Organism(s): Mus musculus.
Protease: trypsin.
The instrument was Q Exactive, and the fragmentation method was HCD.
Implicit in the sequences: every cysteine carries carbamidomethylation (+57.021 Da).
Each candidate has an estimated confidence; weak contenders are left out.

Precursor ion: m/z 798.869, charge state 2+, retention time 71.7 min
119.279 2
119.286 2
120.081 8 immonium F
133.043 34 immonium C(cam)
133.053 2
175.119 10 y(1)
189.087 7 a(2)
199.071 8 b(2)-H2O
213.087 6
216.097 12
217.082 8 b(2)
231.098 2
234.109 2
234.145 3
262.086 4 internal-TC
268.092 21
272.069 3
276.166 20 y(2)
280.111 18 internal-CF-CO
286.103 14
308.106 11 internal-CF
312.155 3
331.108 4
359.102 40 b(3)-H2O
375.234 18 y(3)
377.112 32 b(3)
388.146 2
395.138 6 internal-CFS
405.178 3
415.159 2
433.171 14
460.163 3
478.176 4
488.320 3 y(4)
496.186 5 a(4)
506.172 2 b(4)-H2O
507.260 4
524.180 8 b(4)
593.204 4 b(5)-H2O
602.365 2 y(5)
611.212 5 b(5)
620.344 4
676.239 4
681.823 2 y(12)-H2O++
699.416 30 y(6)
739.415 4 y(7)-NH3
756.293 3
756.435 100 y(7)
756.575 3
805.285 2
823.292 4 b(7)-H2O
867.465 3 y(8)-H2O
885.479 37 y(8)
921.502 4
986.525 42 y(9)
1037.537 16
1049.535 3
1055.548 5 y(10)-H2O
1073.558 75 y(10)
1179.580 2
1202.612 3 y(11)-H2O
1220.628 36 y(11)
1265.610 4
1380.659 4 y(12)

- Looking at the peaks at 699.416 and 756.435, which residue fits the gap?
  Spacing 57.019 -> glycine (G), residue mass 57.021.

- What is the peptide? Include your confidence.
  - DTCFSTEGPNLVTR, probability 0.99
Probable co-eluting peptide: ETVSEESNVLCLSK (2+), giving b(2) 231.098, y(2) 234.145, y(4) 507.260, y(5) 620.344, y(9) 1049.535, y(11) 1265.610